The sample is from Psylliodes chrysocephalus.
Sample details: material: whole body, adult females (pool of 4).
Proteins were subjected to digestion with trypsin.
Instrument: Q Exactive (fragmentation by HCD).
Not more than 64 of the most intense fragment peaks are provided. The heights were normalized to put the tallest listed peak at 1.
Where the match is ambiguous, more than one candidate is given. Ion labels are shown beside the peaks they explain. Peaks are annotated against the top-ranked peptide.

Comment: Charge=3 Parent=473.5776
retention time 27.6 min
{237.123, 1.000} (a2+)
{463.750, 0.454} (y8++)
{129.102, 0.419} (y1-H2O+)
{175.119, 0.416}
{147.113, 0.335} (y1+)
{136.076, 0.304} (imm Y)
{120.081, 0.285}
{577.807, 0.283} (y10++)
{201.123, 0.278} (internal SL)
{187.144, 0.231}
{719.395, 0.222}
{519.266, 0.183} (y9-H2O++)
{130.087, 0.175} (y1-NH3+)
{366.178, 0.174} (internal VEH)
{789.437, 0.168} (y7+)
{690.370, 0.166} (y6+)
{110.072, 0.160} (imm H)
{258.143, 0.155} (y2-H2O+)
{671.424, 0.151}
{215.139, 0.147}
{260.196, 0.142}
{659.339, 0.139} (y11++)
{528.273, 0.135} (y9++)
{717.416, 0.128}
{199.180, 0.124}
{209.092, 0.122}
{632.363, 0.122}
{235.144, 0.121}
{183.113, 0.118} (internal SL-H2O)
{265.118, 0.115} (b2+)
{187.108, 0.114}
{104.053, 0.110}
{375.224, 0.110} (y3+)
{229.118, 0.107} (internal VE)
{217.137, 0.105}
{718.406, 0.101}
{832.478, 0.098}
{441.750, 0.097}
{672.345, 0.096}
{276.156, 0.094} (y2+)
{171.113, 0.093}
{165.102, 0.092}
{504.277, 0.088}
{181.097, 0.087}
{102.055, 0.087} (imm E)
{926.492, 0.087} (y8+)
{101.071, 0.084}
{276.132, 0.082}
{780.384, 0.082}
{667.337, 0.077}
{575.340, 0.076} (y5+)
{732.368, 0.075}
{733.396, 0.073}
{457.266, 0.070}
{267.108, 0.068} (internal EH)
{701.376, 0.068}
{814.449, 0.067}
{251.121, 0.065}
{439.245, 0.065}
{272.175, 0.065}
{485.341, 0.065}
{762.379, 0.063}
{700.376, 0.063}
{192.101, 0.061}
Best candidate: TYVEHVDSLVEK
Estimated confidence: near certain
Chemical formula: C63H99N15O22; Backbone bonds with an ion: 10 of 11; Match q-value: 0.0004; Species: Psylliodes chrysocephalus; Observed mass: 1417.711 Da; Order not fixed by the main ion series: S8-L9